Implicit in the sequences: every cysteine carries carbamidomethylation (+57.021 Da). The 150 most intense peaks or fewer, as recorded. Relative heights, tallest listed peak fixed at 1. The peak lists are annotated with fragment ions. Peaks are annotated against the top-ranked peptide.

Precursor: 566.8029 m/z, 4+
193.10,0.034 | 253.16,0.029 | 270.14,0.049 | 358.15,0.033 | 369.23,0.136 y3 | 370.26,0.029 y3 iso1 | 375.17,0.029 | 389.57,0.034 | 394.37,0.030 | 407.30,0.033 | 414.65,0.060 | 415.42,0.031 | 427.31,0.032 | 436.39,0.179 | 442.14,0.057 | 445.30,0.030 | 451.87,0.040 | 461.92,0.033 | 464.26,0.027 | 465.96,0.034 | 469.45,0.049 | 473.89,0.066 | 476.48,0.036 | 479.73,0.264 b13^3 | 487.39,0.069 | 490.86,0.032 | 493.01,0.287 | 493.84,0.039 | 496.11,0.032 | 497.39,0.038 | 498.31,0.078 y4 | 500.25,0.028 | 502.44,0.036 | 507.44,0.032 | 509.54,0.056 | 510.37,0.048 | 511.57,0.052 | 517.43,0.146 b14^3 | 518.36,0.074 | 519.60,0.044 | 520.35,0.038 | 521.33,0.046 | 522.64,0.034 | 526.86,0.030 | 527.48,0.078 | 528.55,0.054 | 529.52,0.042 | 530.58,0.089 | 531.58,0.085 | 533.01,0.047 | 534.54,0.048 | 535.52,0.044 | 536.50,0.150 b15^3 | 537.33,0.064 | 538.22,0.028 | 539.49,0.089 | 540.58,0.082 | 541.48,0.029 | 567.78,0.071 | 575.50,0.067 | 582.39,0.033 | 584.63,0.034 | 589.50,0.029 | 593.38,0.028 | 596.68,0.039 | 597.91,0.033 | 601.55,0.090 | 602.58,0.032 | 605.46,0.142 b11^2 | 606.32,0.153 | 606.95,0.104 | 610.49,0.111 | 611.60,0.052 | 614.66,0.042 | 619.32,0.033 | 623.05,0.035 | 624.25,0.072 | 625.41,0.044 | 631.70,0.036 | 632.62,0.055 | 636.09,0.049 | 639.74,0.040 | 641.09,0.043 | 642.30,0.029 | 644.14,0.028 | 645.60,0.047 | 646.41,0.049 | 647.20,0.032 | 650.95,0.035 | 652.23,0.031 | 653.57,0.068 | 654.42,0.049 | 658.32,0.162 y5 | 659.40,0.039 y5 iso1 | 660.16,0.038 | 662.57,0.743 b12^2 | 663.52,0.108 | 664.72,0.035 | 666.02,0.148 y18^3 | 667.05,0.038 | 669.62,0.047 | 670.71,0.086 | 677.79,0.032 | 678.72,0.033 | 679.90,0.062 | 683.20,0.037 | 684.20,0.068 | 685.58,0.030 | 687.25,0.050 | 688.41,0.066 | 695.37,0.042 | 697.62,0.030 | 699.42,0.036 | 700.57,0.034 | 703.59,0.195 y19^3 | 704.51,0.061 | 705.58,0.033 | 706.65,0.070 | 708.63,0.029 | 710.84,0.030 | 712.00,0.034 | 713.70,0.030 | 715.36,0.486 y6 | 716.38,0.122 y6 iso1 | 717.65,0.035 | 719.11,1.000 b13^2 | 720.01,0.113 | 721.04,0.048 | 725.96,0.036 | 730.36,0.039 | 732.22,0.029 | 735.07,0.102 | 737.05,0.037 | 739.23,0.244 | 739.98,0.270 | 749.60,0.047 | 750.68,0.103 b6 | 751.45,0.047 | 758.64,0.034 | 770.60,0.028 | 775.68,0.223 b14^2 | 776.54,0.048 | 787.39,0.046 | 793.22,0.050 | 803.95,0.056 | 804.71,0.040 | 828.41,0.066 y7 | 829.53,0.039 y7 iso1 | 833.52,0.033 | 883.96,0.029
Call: RIRPLNSDGSLNLLGCEPPR
Reliability: high, 99%
Mods: only the fixed ones
Theoretical neutral mass: 2263.1855 Da
Precursor mass error: -1.3 ppm
Intensity explained: 38%
Bond coverage: 10 of 19
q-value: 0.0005
Measured neutral mass: 2263.182 Da
Stretches of unproven order: R3-N6, S7-L11, P18-R20

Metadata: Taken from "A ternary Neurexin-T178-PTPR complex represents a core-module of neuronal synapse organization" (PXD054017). Organisms in this study: Mus musculus and Rattus norvegicus. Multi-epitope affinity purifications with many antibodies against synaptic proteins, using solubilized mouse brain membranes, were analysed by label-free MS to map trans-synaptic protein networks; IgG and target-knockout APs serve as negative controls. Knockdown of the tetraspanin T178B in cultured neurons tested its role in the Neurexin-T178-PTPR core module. Conditions of this sample: material: brain membrane fraction; treatment: affinity purification with anti-XKR6; method: Orbitrap Elite, CID top10. The proteins had been digested by trypsin. Fragment m/z values are accurate only to about 0.5.